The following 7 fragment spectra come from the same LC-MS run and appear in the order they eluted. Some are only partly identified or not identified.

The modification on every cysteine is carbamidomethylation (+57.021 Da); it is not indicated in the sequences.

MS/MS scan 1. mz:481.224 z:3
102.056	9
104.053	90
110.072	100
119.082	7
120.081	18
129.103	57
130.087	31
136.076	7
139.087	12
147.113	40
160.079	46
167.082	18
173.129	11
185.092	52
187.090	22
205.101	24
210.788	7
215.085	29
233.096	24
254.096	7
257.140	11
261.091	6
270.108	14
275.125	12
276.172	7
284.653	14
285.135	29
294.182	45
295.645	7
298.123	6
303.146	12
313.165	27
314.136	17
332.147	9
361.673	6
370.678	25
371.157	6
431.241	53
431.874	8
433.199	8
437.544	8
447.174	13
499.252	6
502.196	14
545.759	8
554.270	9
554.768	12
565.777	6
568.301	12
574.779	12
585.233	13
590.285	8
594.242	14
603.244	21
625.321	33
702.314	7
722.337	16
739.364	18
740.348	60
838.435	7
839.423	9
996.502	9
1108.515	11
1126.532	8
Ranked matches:
  KCRPDCGHFHK | 35%
  KCRPCDGHFHK | 25%
  other | 40%
The peaks leave doubt about the order of one residue pair.
Annotation (top candidate): 110.072 [immonium H], 120.081 [immonium F], 129.103 [y1-H2O], 130.087 [y1-NH3], 147.113 [y1], 284.653 [y4²⁺], 313.165 [y5²⁺], 431.241 [y3], 568.301 [y4], 625.321 [y5]

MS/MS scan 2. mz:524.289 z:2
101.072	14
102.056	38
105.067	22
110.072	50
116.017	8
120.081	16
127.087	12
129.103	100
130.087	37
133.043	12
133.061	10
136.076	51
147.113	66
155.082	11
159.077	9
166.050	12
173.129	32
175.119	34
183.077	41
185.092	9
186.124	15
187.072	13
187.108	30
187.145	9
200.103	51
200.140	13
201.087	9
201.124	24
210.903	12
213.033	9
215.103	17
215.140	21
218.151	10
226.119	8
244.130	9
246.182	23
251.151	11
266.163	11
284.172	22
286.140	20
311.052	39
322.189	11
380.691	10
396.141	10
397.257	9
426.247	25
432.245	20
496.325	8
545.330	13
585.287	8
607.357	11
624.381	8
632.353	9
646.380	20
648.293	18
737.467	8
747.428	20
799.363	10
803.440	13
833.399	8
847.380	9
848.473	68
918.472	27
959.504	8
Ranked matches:
  AQTTTLGEVK | 99%
Annotation: 101.072 [immonium Q], 102.056 [immonium E], 129.103 [y1-H2O], 130.087 [y1-NH3], 147.113 [y1], 183.077 [b2-NH3], 200.103 [b2], 246.182 [y2], 286.140 [internal GEV], 432.245 [y4], 545.330 [y5], 646.380 [y6], 747.428 [y7], 848.473 [y8], 959.504 [y9-NH3]

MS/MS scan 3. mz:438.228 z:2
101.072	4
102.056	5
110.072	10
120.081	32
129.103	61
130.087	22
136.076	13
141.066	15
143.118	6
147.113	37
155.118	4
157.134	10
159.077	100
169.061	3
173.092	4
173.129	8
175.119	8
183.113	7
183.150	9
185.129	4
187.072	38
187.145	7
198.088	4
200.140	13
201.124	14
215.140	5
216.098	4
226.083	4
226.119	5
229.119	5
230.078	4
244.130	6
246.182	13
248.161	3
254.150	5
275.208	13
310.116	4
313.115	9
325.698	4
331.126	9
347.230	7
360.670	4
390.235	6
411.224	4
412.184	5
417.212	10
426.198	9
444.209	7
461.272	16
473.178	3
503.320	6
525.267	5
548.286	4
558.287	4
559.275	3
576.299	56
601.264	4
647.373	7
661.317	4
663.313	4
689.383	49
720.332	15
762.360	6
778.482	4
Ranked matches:
  DALDNTVK | 95%
Annotation: 129.103 [y1-H2O], 130.087 [y1-NH3], 147.113 [y1], 157.134 [internal AL-CO], 159.077 [a2], 169.061 [b2-H2O], 173.129 [internal TV-CO], 183.113 [internal TV-H2O], 185.129 [internal AL], 187.072 [b2], 198.088 [internal NT-H2O], 201.124 [internal TV], 216.098 [internal NT], 229.119 [internal LD], 230.078 [internal DN], 246.182 [y2], 313.115 [internal DNT-H2O], 331.126 [internal DNT], 347.230 [y3], 444.209 [internal LDNT], 461.272 [y4], 558.287 [y5-H2O], 559.275 [y5-NH3], 576.299 [y5], 689.383 [y6]

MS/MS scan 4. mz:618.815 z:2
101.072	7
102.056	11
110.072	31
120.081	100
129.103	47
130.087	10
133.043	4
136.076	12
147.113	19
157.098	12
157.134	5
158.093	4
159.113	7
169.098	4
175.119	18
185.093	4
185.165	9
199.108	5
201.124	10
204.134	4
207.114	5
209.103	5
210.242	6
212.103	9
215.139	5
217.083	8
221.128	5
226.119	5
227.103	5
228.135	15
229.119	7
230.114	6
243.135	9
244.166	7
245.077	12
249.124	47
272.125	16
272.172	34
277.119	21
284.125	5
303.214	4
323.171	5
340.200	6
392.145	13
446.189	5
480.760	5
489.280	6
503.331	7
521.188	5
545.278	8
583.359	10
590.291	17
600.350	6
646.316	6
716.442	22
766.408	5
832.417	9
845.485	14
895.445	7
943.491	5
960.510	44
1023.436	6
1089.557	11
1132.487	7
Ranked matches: no confident match

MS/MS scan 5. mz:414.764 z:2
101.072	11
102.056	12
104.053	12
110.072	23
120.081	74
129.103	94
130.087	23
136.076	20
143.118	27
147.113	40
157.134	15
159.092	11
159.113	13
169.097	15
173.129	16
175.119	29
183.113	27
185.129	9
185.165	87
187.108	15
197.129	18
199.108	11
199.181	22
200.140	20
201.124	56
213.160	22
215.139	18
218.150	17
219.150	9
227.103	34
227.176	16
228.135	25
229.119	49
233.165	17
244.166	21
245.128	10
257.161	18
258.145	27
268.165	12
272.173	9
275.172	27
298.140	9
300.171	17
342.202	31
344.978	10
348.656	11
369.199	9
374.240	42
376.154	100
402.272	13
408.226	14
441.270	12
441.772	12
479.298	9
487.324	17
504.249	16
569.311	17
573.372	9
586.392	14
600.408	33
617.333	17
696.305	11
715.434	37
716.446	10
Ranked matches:
  LDLIVQK | 90%
Annotation: 101.072 [immonium Q], 129.103 [y1-H2O], 130.087 [y1-NH3], 147.113 [y1], 201.124 [a2], 229.119 [b2], 244.166 [y4²⁺], 257.161 [y2-H2O], 258.145 [y2-NH3], 275.172 [y2], 342.202 [b3], 374.240 [y3], 441.270 [internal DLIV], 487.324 [y4], 600.408 [y5], 715.434 [y6]

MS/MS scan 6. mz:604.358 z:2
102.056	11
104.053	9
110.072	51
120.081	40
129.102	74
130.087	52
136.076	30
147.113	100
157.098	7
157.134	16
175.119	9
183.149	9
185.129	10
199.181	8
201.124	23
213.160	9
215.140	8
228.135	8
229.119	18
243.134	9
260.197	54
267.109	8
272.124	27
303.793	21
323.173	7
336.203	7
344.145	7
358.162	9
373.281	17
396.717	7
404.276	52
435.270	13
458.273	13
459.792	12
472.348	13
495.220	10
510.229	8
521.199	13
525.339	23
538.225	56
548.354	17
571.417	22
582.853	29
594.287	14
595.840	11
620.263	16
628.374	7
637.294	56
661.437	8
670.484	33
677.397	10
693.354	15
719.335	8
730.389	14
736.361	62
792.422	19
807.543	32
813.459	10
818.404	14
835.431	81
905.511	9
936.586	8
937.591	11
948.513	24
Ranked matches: no peptide assigned

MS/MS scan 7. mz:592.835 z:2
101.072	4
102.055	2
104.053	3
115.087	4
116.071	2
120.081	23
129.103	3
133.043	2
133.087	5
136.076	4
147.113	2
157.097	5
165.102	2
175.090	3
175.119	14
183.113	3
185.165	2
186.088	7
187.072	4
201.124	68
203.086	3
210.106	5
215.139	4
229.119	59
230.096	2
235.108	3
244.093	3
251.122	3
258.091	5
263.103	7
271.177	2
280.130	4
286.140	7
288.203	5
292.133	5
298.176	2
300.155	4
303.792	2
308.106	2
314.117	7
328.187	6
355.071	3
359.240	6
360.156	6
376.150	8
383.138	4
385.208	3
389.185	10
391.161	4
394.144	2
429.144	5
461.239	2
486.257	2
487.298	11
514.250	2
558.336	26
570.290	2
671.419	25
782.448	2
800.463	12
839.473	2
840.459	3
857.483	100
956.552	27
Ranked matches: not identified

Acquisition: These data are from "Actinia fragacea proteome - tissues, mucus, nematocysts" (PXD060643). The sample originates from Actinia fragacea. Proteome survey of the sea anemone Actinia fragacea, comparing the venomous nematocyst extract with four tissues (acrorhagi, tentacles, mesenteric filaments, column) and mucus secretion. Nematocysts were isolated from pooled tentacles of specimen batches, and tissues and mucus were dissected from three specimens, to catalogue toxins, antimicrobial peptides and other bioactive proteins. Proteins were cut into peptides with trypsin. Setup: Q Exactive HF, HCD.